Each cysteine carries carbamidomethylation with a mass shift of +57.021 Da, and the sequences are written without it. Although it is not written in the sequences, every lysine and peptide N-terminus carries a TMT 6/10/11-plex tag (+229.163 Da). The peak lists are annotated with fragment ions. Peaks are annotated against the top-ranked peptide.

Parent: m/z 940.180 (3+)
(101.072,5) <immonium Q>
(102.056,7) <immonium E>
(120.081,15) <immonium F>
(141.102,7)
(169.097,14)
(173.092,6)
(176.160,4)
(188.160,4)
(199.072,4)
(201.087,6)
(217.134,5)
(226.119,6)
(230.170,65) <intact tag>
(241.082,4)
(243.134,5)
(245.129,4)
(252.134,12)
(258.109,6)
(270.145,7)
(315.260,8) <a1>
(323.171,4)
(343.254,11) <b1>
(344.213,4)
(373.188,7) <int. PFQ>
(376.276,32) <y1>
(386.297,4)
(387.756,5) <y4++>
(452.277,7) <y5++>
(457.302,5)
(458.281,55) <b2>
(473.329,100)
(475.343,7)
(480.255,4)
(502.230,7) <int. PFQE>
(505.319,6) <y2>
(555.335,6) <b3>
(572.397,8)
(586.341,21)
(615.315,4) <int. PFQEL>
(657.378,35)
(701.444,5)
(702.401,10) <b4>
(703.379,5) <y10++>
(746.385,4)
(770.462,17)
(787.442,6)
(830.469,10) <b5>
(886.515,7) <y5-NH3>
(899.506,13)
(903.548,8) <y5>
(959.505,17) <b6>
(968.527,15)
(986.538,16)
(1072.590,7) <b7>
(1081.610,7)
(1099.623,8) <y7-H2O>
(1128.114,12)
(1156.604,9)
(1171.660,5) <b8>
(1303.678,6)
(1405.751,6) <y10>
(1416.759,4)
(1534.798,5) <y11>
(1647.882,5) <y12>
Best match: LDPFQELVLESNSVDELREK, 0.99
Molecular formula: C119[13C]8H206N28[15N]2O41; Calculated mass: 2817.5166 Da; Matched intensity: 46%; Backbone bonds with an ion: 14 of 19; Precursor neutral mass: 2817.518 Da; Order taken from the database: S11-D15, L17-R18

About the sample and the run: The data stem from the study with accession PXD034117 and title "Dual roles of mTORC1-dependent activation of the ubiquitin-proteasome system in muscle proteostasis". Source organism: Mus musculus. Recorded for this sample: material: skeletal muscle. Protease for the digest: trypsin. MS used: Q Exactive HF.